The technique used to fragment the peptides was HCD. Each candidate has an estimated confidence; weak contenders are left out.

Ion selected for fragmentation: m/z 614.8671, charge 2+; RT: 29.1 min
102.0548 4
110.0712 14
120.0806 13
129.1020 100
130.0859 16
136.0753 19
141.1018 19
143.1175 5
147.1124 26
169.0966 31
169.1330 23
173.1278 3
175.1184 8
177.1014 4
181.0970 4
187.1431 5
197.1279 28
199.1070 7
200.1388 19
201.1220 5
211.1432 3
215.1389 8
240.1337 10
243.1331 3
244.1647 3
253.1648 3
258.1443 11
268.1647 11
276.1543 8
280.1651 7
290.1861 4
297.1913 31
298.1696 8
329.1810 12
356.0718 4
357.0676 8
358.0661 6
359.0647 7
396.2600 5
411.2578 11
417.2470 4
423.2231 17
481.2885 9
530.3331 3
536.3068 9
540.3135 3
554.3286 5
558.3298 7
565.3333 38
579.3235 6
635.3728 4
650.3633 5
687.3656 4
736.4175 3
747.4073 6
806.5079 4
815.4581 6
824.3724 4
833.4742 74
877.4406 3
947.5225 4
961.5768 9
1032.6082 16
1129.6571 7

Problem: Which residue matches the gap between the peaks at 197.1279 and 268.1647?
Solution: A residue mass of 71.0371, that of alanine (A), matches the observed gap of 71.0368.

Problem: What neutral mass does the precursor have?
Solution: 1227.720 Da, which is the difference m/z − 1.00728 multiplied by 2.

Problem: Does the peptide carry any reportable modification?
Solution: No, none.

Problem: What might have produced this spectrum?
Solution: {"VPAKPTVLFEK": "very strong, 99%"}

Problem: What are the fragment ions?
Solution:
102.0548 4 Imm-E
110.0712 14 unassigned
120.0806 13 Imm-F
129.1020 100 y1-H2O
130.0859 16 y1-NH3
136.0753 19 unassigned
141.1018 19 int(PA-CO)
143.1175 5 unassigned
147.1124 26 y1
169.0966 31 int(PA)
169.1330 23 a2
173.1278 3 int(TV-CO)
175.1184 8 unassigned
177.1014 4 unassigned
181.0970 4 int(PT-H2O)
187.1431 5 unassigned
197.1279 28 b2
199.1070 7 int(PT)
200.1388 19 int(AK)
201.1220 5 int(TV)
211.1432 3 unassigned
215.1389 8 unassigned
240.1337 10 unassigned
243.1331 3 unassigned
244.1647 3 unassigned
253.1648 3 unassigned
258.1443 11 y2-H2O
268.1647 11 b3
276.1543 8 y2
280.1651 7 unassigned
290.1861 4 unassigned
297.1913 31 int(PAK)
298.1696 8 unassigned
329.1810 12 unassigned
356.0718 4 unassigned
357.0676 8 unassigned
358.0661 6 unassigned
359.0647 7 unassigned
396.2600 5 b4
411.2578 11 int(PTVL)
417.2470 4 unassigned
423.2231 17 y3
481.2885 9 y8²⁺
530.3331 3 unassigned
536.3068 9 y4
540.3135 3 unassigned
554.3286 5 unassigned
558.3298 7 int(PTVLF)
565.3333 38 y10²⁺
579.3235 6 unassigned
635.3728 4 y5
650.3633 5 unassigned
687.3656 4 int(PTVLFE)
736.4175 3 y6
747.4073 6 unassigned
806.5079 4 b8
815.4581 6 y7-H2O
824.3724 4 unassigned
833.4742 74 y7
877.4406 3 unassigned
947.5225 4 unassigned
961.5768 9 y8
1032.6082 16 y9
1129.6571 7 y10

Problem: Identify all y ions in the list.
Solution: y1, y2, y3, y4, y5, y6, y7, y8, y9 and y10.

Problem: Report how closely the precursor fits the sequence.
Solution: That is an error of -2.5 ppm, since the calculated m/z is 614.8686.